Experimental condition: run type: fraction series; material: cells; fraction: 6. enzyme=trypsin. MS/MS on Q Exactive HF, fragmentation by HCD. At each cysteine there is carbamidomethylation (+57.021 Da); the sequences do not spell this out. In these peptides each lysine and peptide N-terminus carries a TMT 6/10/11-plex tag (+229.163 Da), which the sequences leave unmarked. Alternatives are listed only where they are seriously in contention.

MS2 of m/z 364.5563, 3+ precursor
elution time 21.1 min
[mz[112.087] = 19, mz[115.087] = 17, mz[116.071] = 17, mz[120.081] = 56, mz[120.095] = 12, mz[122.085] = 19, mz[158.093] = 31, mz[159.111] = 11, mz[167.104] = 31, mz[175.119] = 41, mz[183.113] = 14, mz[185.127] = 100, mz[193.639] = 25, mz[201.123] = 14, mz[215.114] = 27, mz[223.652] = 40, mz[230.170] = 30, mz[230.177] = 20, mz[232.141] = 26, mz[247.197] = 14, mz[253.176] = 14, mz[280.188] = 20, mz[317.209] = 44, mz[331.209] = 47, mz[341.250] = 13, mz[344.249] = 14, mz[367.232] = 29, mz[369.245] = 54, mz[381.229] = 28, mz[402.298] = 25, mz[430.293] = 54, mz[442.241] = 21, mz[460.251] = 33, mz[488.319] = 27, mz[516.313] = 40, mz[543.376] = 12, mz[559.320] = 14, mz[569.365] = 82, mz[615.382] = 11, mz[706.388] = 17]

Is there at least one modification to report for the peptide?
No, nothing to report.

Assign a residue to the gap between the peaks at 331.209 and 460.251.
Here the gap is 129.042, a match for glutamate (E) with its residue mass of 129.043.

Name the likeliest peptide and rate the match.
RFVEVGR, probability 99%

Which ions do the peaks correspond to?
175.119 is y1+ | 232.141 is y2+ | 331.209 is y3+ | 460.251 is y4+ | 559.320 is y5+ | 706.388 is y6+ | 193.639 is b1++ | 381.229 is b4++ | 158.093 is y1-NH3+ | 215.114 is y2-NH3+ | 442.241 is y4-H2O+ | 516.313 is b2-NH3+ | 615.382 is b3-NH3+ | 112.087 is imm R-NH3 | 120.081 is imm F | 230.170 is tag ion

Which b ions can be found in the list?
b1 and b4.

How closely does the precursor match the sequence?
Theoretical m/z 364.5556; mass error +1.9 ppm.

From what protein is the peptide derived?
Large ribosomal subunit protein eL14 (RPL14, P50914), residues 5 to 11.